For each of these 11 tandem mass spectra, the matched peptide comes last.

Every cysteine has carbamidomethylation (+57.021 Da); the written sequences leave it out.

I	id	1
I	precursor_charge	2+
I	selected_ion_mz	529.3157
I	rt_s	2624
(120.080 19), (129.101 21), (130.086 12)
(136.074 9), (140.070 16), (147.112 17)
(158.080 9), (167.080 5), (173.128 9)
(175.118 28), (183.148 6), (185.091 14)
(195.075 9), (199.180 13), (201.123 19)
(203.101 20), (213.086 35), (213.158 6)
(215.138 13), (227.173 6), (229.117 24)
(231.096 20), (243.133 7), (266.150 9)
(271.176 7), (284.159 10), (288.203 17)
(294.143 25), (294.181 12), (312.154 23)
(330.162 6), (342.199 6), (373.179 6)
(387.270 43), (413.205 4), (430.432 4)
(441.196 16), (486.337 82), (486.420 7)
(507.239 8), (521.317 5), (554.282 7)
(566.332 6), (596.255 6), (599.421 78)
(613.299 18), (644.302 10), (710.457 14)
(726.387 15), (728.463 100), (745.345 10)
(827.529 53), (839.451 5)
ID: ETVELVVLR, firm
Chemical formula: C47H84N12O15
Source protein: Protein Scribble homolog let-413 (let-413, O61967)
Residues: 647-655
Order not shown by the fragments: E1-T2
What each peak is: 173.128 internal TV-CO, 175.118 y1, 201.123 internal TV, 203.101 a2, 213.086 b2-H2O, 213.158 internal LV, 215.138 internal EL-CO, 229.117 internal VE, 231.096 b2, 243.133 internal EL, 271.176 y2-NH3, 288.203 y2, 312.154 b3-H2O, 330.162 b3, 342.199 internal VEL, 387.270 y3, 441.196 b4-H2O, 486.337 y4, 554.282 b5-H2O, 599.421 y5, 710.457 y6-H2O, 728.463 y6, 827.529 y7

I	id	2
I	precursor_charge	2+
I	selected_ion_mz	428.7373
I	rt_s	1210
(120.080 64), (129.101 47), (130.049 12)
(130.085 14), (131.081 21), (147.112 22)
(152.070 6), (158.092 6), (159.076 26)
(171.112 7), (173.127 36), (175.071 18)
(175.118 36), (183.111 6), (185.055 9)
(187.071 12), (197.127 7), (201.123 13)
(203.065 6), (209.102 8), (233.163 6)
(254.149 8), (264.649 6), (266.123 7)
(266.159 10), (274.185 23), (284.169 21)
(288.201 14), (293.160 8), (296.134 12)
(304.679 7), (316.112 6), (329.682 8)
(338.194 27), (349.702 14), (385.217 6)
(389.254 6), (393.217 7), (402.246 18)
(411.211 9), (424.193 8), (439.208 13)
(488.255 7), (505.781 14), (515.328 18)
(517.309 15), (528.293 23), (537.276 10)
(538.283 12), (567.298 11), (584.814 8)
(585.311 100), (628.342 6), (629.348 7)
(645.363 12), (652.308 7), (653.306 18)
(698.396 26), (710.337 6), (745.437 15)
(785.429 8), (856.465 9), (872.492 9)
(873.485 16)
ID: ASIGPFHK, firm
Chemical formula: C40H61N11O10
Source protein: Structural maintenance of chromosomes protein 4 (smc-4, Q20060)
Residues: 107-114
Order not shown by the fragments: P5-F6
What each peak is: 120.080 F immonium, 129.101 y1-H2O, 130.085 y1-NH3, 131.081 a2, 147.112 y1, 159.076 b2, 254.149 b3-H2O, 264.649 y4^2, 266.159 y2-H2O, 284.169 y2, 293.160 y5^2, 349.702 y6^2, 393.217 y7^2, 439.208 internal GPFH, 528.293 y4, 585.311 y5, 698.396 y6, 785.429 y7, 856.465 prec

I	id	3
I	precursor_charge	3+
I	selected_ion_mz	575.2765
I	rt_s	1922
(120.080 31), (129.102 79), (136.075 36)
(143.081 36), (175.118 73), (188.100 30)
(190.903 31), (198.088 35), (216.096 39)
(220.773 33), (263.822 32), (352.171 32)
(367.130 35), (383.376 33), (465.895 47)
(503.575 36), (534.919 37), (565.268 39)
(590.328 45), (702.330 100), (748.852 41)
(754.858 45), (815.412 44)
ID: NTGGHDIDVIHQFDR, good
Chemical formula: C73H110N24O25
Source protein: WD_REPEATS_REGION domain-containing protein (CELE_F49D11.10, A7DT40)
Residues: 201-215
Order not shown by the fragments: N1-T2, G3-V9, Q12-D14
What each peak is: 120.080 F immonium, 175.118 y1, 188.100 a2, 198.088 b2-H2O, 216.096 b2, 367.130 internal GGHD, 503.575 y13^3, 565.268 y4, 702.330 y5, 754.858 y13^2, 815.412 y6

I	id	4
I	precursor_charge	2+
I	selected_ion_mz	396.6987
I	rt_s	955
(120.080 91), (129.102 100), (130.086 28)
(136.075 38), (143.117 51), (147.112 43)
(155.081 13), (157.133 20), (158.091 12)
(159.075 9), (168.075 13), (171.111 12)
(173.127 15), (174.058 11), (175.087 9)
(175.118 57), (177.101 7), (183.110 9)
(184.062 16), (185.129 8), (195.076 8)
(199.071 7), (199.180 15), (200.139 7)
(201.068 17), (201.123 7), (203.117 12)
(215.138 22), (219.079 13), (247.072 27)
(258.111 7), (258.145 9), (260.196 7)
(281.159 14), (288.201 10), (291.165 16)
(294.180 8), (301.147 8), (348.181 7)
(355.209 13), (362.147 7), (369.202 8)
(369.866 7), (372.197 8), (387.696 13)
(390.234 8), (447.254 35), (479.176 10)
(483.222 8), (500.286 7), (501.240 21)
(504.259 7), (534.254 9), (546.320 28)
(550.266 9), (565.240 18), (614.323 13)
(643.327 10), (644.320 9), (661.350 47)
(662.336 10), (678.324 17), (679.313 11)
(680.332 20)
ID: MDVGVGSK, firm
Chemical formula: C32H57N9O12S
Source protein: Protein MAK10 homolog (natc-1, O17003)
Residues: 52-59
Order not shown by the fragments: G6-S7
What each peak is: 129.102 y1-H2O, 130.086 y1-NH3, 147.112 y1, 219.079 a2, 247.072 b2, 291.165 y3, 301.147 internal GVGS, 387.696 prec-H2O^2, 390.234 y4, 447.254 y5, 546.320 y6, 644.320 y7-NH3, 661.350 y7

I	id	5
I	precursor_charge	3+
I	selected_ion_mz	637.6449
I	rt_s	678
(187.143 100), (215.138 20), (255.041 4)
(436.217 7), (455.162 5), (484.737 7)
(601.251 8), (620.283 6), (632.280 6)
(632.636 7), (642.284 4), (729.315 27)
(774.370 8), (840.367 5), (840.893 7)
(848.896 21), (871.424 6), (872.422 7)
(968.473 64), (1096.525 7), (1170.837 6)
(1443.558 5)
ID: TISSSTTHQPPPQSSEAR, good
Chemical formula: C78H127N25O31
Source protein: Ack-related non-receptor tyrosine kinase (ark-1, G5EBZ8)
Residues: 762-779
Order not shown by the fragments: T1-I2, S3-H8, P12-R18
What each peak is: 187.143 a2, 215.138 b2, 436.217 y8^2, 484.737 y9^2, 774.370 y7, 840.367 y16-NH3^2, 848.896 y16^2, 871.424 y8, 968.473 y9, 1096.525 y10

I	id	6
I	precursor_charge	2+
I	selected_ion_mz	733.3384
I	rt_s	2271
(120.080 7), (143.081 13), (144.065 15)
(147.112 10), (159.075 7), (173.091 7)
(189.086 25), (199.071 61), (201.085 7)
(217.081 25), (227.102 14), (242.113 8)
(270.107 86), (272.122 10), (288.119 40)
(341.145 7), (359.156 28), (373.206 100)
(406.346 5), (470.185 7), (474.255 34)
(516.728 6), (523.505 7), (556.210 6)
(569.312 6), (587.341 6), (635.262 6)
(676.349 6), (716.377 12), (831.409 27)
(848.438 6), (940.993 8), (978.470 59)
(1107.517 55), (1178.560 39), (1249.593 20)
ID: DTAAEFDELTPEK, firm
Chemical formula: C63H96N14O26
Source protein: Reticulocalbin-3 (calu-1, G5EBH7)
Residues: 48-60
Order not shown by the fragments: D1-T2, P11-E12
What each peak is: 120.080 F immonium, 143.081 internal AA, 147.112 y1, 173.091 internal TA, 189.086 a2, 199.071 b2-H2O, 201.085 internal AE, 217.081 b2, 227.102 internal PE, 270.107 b3-H2O, 272.122 internal AAE, 288.119 b3, 341.145 b4-H2O, 359.156 b4, 373.206 y3, 470.185 b5-H2O, 474.255 y4, 587.341 y5, 635.262 b6, 716.377 y6, 831.409 y7, 978.470 y8, 1107.517 y9, 1178.560 y10, 1249.593 y11

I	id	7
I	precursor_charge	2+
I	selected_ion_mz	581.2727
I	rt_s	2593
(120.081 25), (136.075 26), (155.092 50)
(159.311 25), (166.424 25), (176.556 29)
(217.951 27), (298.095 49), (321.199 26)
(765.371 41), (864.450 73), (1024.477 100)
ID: HCVAFWWR, good
Chemical formula: C56H72N16O10S
Source protein: Papilin (mig-6, O76840)
Residues: 1176-1183
Order not shown by the fragments: A4-R8
What each peak is: 120.081 F immonium, 298.095 b2, 765.371 y5, 864.450 y6, 1024.477 y7

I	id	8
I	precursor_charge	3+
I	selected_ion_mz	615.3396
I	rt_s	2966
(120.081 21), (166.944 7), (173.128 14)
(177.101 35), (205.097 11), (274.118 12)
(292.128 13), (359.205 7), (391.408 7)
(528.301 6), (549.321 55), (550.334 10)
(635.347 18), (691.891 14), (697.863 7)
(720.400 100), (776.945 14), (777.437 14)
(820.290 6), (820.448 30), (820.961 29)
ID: GFSIGIGDVRPSEQLLR, good
Chemical formula: C81H134N24O25
Source protein: DNA-directed RNA polymerase subunit (rpc-1, Q18566)
Residues: 691-707
Order not shown by the fragments: G1-F2, G7-D8, V9-R17
What each peak is: 120.081 F immonium, 177.101 a2, 205.097 b2, 274.118 b3-H2O, 292.128 b3, 549.321 y9^2, 635.347 y11^2, 691.891 y12^2, 720.400 y13^2, 776.945 y14^2, 820.448 y15^2

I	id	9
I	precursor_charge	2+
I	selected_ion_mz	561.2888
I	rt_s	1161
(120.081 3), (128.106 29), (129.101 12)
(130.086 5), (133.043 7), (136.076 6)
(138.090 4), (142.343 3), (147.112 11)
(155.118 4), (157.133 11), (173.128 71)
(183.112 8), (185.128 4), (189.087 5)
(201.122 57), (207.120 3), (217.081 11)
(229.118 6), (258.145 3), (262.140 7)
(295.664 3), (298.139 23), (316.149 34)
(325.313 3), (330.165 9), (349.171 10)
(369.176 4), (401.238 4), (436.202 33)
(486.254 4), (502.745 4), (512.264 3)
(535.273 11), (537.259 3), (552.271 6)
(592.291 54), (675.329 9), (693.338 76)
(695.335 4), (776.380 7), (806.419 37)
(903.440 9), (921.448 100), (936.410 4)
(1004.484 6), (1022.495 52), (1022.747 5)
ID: VTDLTGVSSDK, firm
Chemical formula: C46H80N12O20
Source protein: NADAR domain-containing protein (CELE_F40F8.11, Q0G828)
Residues: 265-275
Order not shown by the fragments: none
What each peak is: 129.101 y1-H2O, 130.086 y1-NH3, 147.112 y1, 173.128 a2, 183.112 b2-H2O, 189.087 internal TD-CO, 201.122 b2, 217.081 internal TD, 229.118 internal DL, 258.145 internal TGV, 262.140 y2, 298.139 b3-H2O, 316.149 b3, 330.165 internal TDL, 349.171 y3, 436.202 y4, 502.745 y10-H2O^2, 512.264 b5-H2O, 535.273 y5, 592.291 y6, 675.329 y7-H2O, 693.338 y7, 806.419 y8, 903.440 y9-H2O, 921.448 y9, 1004.484 y10-H2O, 1022.495 y10

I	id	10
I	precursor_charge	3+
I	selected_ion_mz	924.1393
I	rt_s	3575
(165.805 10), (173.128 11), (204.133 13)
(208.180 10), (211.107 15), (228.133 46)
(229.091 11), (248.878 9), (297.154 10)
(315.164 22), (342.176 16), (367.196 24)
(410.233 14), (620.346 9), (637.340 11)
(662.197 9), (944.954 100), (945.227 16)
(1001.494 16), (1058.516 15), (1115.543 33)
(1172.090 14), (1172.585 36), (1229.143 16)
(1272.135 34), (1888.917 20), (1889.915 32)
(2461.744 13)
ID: VQSLLNNIPFSSQEIDRFESVYGK, good
Chemical formula: C124H192N32O40
Source protein: Vitellogenin-6 (vit-6, P18948)
Residues: 663-686
Order not shown by the fragments: V1-Q2, P9-V21, G23-K24
What each peak is: 204.133 y2, 211.107 b2-NH3, 228.133 b2, 229.091 internal NN, 297.154 b3-H2O, 315.164 b3, 342.176 internal LNN, 367.196 y3, 410.233 b4-H2O, 944.954 y16^2, 1001.494 y17^2, 1058.516 y18^2, 1115.543 y19^2, 1172.090 y20^2, 1172.585 y20^2 isotope, 1272.135 y22^2, 1888.917 y16, 1889.915 y16 isotope

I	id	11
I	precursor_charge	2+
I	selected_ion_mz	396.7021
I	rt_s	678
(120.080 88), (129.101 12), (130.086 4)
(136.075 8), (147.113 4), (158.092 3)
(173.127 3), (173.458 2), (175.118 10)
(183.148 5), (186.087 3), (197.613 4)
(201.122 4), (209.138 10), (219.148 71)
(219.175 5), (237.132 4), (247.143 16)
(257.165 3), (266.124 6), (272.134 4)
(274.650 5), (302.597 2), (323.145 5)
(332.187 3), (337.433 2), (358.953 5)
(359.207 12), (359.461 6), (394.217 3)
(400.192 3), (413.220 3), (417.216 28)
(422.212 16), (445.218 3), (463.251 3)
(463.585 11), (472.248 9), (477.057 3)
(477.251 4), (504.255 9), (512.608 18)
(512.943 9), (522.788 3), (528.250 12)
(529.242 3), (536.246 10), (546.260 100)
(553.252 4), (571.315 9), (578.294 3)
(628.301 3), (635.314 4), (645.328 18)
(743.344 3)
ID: FVEGANR, firm
Chemical formula: C34H53N11O11
Order not shown by the fragments: G4-N6
What each peak is: 120.080 F immonium, 158.092 y1-NH3, 175.118 y1, 186.087 internal AN, 219.148 a2, 247.143 b2, 272.134 y2-NH3, 400.192 y4-NH3, 417.216 y4, 528.250 y5-H2O, 546.260 y5, 628.301 y6-NH3, 645.328 y6

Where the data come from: Species sampled: Caenorhabditis elegans. Sample details: material: embryos; treatment: heat stress (26 °C); extract: GFP-Trap immunoprecipitation. Protease: trypsin. MS/MS on Orbitrap Exploris 480, fragmentation by HCD.